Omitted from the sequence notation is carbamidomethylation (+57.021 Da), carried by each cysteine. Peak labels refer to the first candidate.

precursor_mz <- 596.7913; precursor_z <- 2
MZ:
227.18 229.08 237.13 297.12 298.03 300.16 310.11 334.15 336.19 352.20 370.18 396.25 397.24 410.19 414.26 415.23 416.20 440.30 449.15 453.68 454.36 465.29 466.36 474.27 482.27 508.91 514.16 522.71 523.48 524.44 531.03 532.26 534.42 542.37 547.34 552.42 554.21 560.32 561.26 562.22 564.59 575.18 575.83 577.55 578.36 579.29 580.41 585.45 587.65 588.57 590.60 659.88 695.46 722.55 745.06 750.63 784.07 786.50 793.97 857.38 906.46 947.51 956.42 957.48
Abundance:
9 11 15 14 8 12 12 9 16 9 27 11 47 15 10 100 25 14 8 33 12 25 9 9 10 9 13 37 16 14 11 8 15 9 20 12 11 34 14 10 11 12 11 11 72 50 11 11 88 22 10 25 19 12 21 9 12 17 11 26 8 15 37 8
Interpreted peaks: p-H2O 2+ (587.65), y9 (956.42), y8 (857.38), y10 2+ (547.34), b3 (336.19), b2 (237.13), y3 (310.11), y5 (554.21), y9 13C (957.48)
Matches:
* VHVSESFPHPG - 0.99
Mods: none
Precursor error: +0.6 ppm
Share of listed intensity explained: 19%
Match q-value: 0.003
Protein: Kallikrein-1 (KLK1, P06870)
Precursor neutral mass: 1191.568 Da
Specificity: one end was not made by the enzyme

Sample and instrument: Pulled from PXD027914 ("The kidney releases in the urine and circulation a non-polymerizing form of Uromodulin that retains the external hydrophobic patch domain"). Species of origin: Homo sapiens. The sample: method: Orbitrap Fusion Lumos, chymotrypsin digest, CID. The proteins underwent chymotrypsin digestion. Fragmentation used: CID. Fragment m/z values are accurate only to about 0.5.